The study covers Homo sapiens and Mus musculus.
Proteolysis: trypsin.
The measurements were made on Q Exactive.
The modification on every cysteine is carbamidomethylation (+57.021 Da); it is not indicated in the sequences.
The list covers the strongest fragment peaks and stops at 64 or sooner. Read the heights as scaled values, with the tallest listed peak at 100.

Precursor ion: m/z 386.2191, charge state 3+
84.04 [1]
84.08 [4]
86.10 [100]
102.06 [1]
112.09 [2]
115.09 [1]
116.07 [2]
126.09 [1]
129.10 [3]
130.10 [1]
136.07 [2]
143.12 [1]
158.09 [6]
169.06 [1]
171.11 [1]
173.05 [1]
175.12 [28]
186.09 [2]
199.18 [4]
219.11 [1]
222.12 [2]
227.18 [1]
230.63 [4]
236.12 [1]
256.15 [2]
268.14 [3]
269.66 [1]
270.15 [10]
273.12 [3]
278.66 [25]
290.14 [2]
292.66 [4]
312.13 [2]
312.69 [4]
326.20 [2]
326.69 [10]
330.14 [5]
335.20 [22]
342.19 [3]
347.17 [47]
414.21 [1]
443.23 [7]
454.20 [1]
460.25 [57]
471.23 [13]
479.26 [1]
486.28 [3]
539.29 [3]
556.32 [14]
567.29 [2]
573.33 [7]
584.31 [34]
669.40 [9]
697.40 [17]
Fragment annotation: 86.10 [L/I immonium]; 460.25 [y_4]; 347.17 [y_3]; 584.31 [b_5]; 175.12 [y_1]; 697.40 [b_6]; 556.32 [a_5]; 471.23 [b_4]; 669.40 [a_6]; 573.33 [y_5]; 158.09 [a_2]; 330.14 [y_3-17]; 292.66 [b_5^2+]; 230.63 [y_4^2+]; 199.18 [int LI-28]; 273.12 [y_2-17]; 342.19 [b_3]; 486.28 [y_8^2+]; 112.09 [R-17 immonium]; 290.14 [y_2]; 186.09 [b_2]; 567.29 [b_5-17]; 143.12 [int IG-28]; 454.20 [b_4-17]; 227.18 [int LI]; 414.21 [int QRE]; 236.12 [b_4^2+]; 84.04 [E-18 immonium]; 171.11 [int IG]; 173.05 [int GD]; 102.06 [E immonium]; 169.06 [b_2-17]
Candidate: GQRELIIGDR
P(correct): 99%
PTMs: none | Calculated monoisotopic mass: 1155.6360 Da | Mass error: -0.5 ppm | Matched intensity: 78% | Observed mass: 1155.635 Da | Residues the ladder does not order: G1-Q2